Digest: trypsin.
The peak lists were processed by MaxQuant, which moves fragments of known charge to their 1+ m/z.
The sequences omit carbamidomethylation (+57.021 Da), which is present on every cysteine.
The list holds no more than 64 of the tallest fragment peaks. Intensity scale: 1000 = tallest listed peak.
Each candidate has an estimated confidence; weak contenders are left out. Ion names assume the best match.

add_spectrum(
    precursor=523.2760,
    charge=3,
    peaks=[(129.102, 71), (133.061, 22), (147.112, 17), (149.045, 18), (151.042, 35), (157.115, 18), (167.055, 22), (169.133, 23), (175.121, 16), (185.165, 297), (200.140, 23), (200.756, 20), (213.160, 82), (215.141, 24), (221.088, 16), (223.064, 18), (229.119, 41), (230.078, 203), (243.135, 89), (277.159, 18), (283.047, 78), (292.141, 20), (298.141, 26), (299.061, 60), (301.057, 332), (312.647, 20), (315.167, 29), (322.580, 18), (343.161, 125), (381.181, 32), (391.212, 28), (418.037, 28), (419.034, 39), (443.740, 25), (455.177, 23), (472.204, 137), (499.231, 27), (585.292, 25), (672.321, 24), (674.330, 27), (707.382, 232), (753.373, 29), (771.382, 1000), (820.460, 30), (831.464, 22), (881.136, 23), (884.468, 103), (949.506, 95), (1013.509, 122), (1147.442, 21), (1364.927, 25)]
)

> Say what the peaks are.
129.102 is y1-H2O | 147.112 is y1 | 185.165 is a2 | 213.160 is b2 | 229.119 is LD internal | 230.078 is DN internal | 243.135 is IE internal | 292.141 is PGH internal | 343.161 is LDN internal | 381.181 is y3 | 391.212 is PGHV internal | 472.204 is DNIE internal | 674.330 is y6 | 707.382 is y7-CH4SO | 753.373 is y7-H2O | 771.382 is y7 | 884.468 is y8 | 949.506 is y9-CH4SO | 1013.509 is y9

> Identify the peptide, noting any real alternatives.
1) VLDNIEIPGHVSM(+15.99)K - high, 99%

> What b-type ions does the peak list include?
b2.

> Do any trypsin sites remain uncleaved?
No.

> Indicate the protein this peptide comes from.
ATP-dependent RNA helicase (LOC113494392, A0A7E5VJX9, Trichoplusia ni), residues 441 to 454.

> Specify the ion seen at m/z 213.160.
The ion at m/z 213.160 is b2, corresponding to the first 2 residues (VL), charge 1+.